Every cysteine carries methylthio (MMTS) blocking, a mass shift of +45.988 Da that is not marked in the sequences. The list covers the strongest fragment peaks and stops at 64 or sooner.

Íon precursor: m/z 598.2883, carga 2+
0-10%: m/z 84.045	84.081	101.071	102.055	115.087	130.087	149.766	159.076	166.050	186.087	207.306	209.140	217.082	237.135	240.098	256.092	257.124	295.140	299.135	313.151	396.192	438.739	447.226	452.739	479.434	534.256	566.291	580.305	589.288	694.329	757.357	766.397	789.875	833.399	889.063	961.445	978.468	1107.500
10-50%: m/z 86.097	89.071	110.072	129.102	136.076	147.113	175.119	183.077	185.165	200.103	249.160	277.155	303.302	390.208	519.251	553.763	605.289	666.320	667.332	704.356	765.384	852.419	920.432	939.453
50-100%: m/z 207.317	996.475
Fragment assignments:
immonium E-H2O	84.045
immonium Q	101.071
immonium E	102.055
y1	175.119
b2-NH3	183.077
internal QG	186.087
b2	200.103
b3-NH3	240.098
b3	257.124
y3	390.208
y4	519.251
y10-H2O²⁺	553.763
prec-H2O²⁺	589.288
y5	666.320
y6	765.384
y7	852.419
y8	939.453
y9-H2O	978.468
y9	996.475
y10-NH3	1107.500
Best hit: AQGSSVFENTR
Confidence in the match: near certain
Other candidates: nothing close
Calculated monoisotopic mass: 1194.5629 Da | Precursor mass error: -0.7 ppm | Share of listed intensity explained: 43% | Backbone bonds with an ion: 8 of 10 | Protein match: Ribosomal biogenesis protein LAS1L (Las1l, A2BE28) | Location: 655-665 | Species: Mus musculus | Observed mass: 1194.562 Da | Peptide ends: one end was not made by the enzyme

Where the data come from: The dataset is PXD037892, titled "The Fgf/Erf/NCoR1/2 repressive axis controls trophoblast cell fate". Sample source (organism): Mus musculus. The digestion used trypsin. Dissociation method: HCD.